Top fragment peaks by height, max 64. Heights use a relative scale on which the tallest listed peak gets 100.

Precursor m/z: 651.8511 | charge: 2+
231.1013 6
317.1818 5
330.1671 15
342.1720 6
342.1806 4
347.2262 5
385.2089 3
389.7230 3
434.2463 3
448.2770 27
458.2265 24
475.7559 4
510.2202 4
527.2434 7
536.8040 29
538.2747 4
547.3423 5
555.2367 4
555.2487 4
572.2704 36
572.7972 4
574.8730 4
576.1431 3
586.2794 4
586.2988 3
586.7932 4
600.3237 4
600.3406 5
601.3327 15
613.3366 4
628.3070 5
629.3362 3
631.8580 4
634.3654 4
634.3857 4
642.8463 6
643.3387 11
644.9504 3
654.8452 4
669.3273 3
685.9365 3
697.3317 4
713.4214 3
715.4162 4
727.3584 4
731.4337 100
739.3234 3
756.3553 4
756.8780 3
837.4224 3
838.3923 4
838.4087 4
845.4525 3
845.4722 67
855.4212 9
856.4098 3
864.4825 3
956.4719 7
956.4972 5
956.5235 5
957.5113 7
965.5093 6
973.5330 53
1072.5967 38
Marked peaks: y(3) +SKI at 347.2262 | y(4) +T at 448.2770 | y(5) +V at 547.3423 | y(6) +S at 634.3857 | y(7) +P at 731.4337 | y(8) +N at 845.4722 | y(9) +Q at 973.5330 | y(10) +V at 1072.5967 | y(10)^2+ at 536.8040 | y(11)^2+ +E at 601.3327 | b(2) +TE at 231.1013 | b(3) +V at 330.1671 | b(4) +Q at 458.2265 | b(5) +N at 572.2704 | b(6) +P at 669.3273 | b(7) +S at 756.3553 | b(8) +V at 855.4212 | b(9) +T at 956.4719 | b(11)^2+ +SK at 586.2988 | y(7)-18 at 713.4214 | y(9)-17 at 956.4972 | b(5)-17 at 555.2367 | b(7)-17 at 739.3234 | b(8)-18 at 837.4224 | b(8)-17 at 838.3923 | prec-18^2+ at 642.8463 | prec-17^2+ at 643.3387 | TSK internal at 317.1818 | VQN internal at 342.1806 | PSVT internal at 385.2089 | PSVTSK internal at 600.3406
Rank 1: TEVQNPSVTSKI
How sure: near certain
Modified residues: none | Molecular formula: C55H95N15O21 | Theoretical neutral mass: 1301.6827 Da | Mass error: +3.8 ppm | Bond coverage: 10 of 11 | Protein: Bifunctional epoxide hydrolase 2 (Ephx2, P34914) | Position in protein: 543-554 | Species: Mus musculus | Observed mass: 1301.688 Da

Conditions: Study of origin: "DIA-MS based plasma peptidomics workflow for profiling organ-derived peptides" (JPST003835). Organism of origin: Mus musculus. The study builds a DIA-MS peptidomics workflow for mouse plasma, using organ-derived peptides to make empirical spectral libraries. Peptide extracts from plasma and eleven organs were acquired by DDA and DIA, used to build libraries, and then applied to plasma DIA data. Endogenous peptide extraction from mouse plasma (6 µL equivalent) and organs (400 µg equivalent); timsTOF HT LC-MS with DDA and DIA acquisition; some liver DDA runs compare precursor charge ranges 1-5 and 2-5. Conditions of this sample: material: liver; extract: endogenous peptide extract. The peptides under study were measured in the absence of a protease digestion step. The instrument was timsTOF HT.